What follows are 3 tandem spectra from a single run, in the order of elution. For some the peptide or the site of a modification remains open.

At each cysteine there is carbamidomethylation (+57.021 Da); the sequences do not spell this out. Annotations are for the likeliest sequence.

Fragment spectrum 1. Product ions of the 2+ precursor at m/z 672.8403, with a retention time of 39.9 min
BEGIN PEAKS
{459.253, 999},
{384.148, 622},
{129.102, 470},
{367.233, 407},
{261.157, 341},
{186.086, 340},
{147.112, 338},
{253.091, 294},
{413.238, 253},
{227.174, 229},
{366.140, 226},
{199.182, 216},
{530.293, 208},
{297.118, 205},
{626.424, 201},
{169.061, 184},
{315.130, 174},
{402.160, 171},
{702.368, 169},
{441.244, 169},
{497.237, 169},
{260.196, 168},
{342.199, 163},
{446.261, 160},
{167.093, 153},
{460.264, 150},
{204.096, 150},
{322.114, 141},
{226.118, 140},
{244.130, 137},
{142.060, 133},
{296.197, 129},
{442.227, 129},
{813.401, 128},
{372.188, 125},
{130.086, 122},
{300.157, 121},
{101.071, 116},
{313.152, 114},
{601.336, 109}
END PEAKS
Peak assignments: y1 at 147.112 | y2 at 261.157 | y4 at 459.253 | y5 at 530.293 | y6 at 601.336 | y7 at 702.368 | b3 at 315.130 | b4 at 402.160 | y1-H2O at 129.102 | y1-NH3 at 130.086 | y2-NH3 at 244.130 | y4-H2O at 441.244 | y4-NH3 at 442.227 | y8-NH3 at 813.401 | b2-H2O at 169.061 | b3-H2O at 297.118 | b4-H2O at 384.148 | b5-H2O at 497.237 | internal GQ at 186.086 | internal PTN at 313.152 | internal QTAA at 372.188 | Q immonium at 101.071
Leading candidate: [+27.9949]-TGQSLQTAAPTNK
Reliability: very likely
Next best: none
PTMs: formylation on the N-terminus

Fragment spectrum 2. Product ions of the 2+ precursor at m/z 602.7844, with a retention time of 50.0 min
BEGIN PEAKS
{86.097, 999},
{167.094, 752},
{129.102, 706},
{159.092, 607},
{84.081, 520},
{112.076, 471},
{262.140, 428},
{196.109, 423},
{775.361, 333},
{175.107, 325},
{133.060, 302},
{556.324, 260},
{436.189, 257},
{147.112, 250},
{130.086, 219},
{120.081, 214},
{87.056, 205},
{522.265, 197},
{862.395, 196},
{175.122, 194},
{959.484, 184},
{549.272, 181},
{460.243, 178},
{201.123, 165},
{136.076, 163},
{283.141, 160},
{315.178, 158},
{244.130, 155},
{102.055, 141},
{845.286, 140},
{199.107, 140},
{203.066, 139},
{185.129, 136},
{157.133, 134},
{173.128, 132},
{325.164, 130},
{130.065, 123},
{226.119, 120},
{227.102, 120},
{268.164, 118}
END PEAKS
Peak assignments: y1 at 147.112 | y3 at 436.189 | y4 at 549.272 | y6 at 775.361 | y7 at 862.395 | y1-NH3 at 130.086 | b2-H2O at 325.164 | a1 at 129.102 | a2 at 315.178 | K-NH3 immonium at 84.081 | L/I immonium at 86.097 | E immonium at 102.055 | W immonium at 159.092
Leading candidate: K[+27.9949]WSPELCEK
Reliability: long shot
Next best: [+27.9949]-KWSPELCEK, long shot

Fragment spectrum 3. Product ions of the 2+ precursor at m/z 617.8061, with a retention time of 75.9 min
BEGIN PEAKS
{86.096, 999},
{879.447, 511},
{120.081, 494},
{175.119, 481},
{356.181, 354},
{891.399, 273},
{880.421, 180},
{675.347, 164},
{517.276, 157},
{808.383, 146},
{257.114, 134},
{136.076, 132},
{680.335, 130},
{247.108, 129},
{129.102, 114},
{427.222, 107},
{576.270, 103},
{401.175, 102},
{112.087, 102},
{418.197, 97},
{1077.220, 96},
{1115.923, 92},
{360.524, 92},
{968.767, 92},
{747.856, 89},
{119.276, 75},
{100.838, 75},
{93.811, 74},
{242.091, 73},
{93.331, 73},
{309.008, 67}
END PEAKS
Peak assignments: y1 at 175.119 | y3 at 418.197 | y4 at 517.276 | y5 at 680.335 | y6 at 808.383 | y7 at 879.447 | b2 at 257.114 | b3 at 356.181 | b4 at 427.222 | y3-NH3 at 401.175 | L/I immonium at 86.096 | R-NH3 immonium at 112.087 | Y immonium at 136.076
Leading candidate: [+27.9949]-DIVAQYVNER
Reliability: very likely
Next best: none
PTMs: formylation on the N-terminus

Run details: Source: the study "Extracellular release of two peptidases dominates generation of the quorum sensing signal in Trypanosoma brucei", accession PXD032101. Organism of origin: Trypanosoma brucei. The study asks which peptidases bloodstream Trypanosoma brucei release, since these generate the oligopeptide quorum-sensing signal that drives stumpy-form differentiation. Proteins released into serum-free medium by slender forms, stumpy forms and stumpy forms 3 h or 6 h into differentiation were analysed in biological triplicate. Candidate peptidases were then tested by inducible overexpression and knockout in mouse infections. Parasites incubated 2 h in serum-free Creek's Minimal Medium; supernatant acetone-precipitated, short SDS-PAGE, in-gel trypsin digestion; nano-HPLC (Acclaim PepMap 50 cm) on Q Exactive, 90 min gradient, MASCOT search. Experimental condition: material: culture supernatant (released proteins); medium: Creek's Minimal Medium without serum; time: stumpy form; extract: acetone-precipitated protein, in-gel trypsin digest. The protease used was trypsin. The instrument used was Q Exactive.